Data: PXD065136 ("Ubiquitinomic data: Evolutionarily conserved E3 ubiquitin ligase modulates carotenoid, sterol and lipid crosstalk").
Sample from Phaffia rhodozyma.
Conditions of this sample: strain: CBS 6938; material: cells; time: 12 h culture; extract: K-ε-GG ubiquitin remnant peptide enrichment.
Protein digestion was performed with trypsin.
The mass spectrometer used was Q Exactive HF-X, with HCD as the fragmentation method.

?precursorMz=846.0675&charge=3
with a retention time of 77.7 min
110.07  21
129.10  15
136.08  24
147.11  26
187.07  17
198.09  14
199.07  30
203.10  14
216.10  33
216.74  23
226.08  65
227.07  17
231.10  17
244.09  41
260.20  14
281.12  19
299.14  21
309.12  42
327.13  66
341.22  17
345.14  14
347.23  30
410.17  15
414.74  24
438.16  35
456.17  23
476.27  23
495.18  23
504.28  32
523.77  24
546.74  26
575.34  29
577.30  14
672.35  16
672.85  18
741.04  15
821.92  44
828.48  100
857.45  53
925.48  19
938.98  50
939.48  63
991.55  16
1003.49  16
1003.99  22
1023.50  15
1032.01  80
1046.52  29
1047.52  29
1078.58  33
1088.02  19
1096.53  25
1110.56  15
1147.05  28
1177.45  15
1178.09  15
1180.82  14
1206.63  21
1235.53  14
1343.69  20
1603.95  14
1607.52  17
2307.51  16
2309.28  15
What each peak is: y(1) = 147.11, y(2) = 260.20, y(3) = 347.23, y(4) = 476.27, y(5) = 575.34, y(8) = 828.48, y(8)++ = 414.74, y(9) = 991.55, y(10) = 1078.58, y(11) = 1206.63, y(12) = 1343.69, y(12)++ = 672.35, y(15)++ = 821.92, y(16)++ = 857.45, y(17)++ = 938.98, y(18)++ = 1003.49, y(19)++ = 1032.01, y(20)++ = 1096.53, y(21)++ = 1147.05, b(2) = 244.09, b(3) = 345.14, y(1)-H2O = 129.10, y(19)-NH3++ = 1023.50, y(20)-NH3++ = 1088.02, b(2)-H2O = 226.08, b(2)-NH3 = 227.07, b(3)-H2O = 327.13, b(4)-H2O = 456.17, a(2) = 216.10, EG internal = 187.07, TE-CO internal = 203.10, TE internal = 231.10, imm(H) = 110.07, imm(Y) = 136.08, y(12)++ M+1 = 672.85, y(17)++ M+1 = 939.48, y(18)++ M+1 = 1003.99
Peptide call: ENTEGEYAGLEHQSYPGVVESLK
How sure: 99%
PTMs: none
Calculated monoisotopic mass: 2535.1765 Da
Precursor mass error: +1.6 ppm
Explained intensity: 67%
Source protein: Isocitrate dehydrogenase [NAD] subunit 1, mitochondrial (A0A0F7SHY1)
Taxon: Phaffia rhodozyma